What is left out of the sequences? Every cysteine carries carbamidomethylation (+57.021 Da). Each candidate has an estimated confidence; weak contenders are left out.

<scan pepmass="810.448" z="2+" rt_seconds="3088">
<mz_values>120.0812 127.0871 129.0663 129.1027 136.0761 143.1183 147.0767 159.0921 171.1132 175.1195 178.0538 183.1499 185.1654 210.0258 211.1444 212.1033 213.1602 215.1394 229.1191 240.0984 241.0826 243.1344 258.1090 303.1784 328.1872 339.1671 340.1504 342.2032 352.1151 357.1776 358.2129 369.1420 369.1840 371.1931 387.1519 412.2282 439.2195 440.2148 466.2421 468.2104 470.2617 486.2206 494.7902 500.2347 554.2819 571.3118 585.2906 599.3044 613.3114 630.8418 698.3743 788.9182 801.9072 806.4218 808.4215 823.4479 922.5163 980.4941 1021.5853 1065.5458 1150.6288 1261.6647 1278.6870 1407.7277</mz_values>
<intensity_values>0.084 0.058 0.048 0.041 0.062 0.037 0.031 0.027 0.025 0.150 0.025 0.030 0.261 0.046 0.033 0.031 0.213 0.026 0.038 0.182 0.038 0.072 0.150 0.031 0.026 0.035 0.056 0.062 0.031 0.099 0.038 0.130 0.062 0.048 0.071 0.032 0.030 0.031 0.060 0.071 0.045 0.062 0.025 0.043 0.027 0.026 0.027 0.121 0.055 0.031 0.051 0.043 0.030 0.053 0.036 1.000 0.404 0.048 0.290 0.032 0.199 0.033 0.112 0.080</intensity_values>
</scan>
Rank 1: VLEQEVVPLFYQR
Estimated probability: 99%
PTMs: none
Theoretical neutral mass: 1618.8719 Da
Explained intensity: 83%
Bonds covered: 10 of 12
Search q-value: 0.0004
Protein: glycogen phosphorylase (glgP, A0A0S4KQH6)
Species: Candidatus Nitrospira
Order not fixed by the main ion series: V1-L2, P8-L9
Labelled peaks: 120.0812 -> imm F, 136.0761 -> imm Y, 175.1195 -> y1, 183.1499 -> internal PL-CO, 185.1654 -> a2, 211.1444 -> internal PL, 213.1602 -> b2, 215.1394 -> internal LE-CO, 229.1191 -> internal EV, 240.0984 -> internal EQ-H2O, 243.1344 -> internal LE, 258.1090 -> internal EQ, 303.1784 -> y2, 328.1872 -> internal EVV, 339.1671 -> internal QEV-H2O, 342.2032 -> b3, 357.1776 -> internal QEV, 358.2129 -> internal PLF, 369.1420 -> internal EQE-H2O, 371.1931 -> internal LEQ, 387.1519 -> internal EQE, 412.2282 -> y6(2+), 466.2421 -> y3, 470.2617 -> b4, 486.2206 -> internal EQEV, 500.2347 -> internal LEQE, 571.3118 -> a5, 599.3044 -> b5, 613.3114 -> y4, 630.8418 -> y10-H2O(2+), 698.3743 -> b6, 806.4218 -> y6-NH3, 823.4479 -> y6, 922.5163 -> y7, 1021.5853 -> y8, 1150.6288 -> y9, 1261.6647 -> y10-NH3, 1278.6870 -> y10, 1407.7277 -> y11

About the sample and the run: Derived from Candidatus Nitrospira inopinata. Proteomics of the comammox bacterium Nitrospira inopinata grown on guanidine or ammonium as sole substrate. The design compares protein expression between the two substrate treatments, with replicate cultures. Protein cleavage by trypsin. Peptides were fragmented with HCD and the spectra were recorded on Q Exactive HF.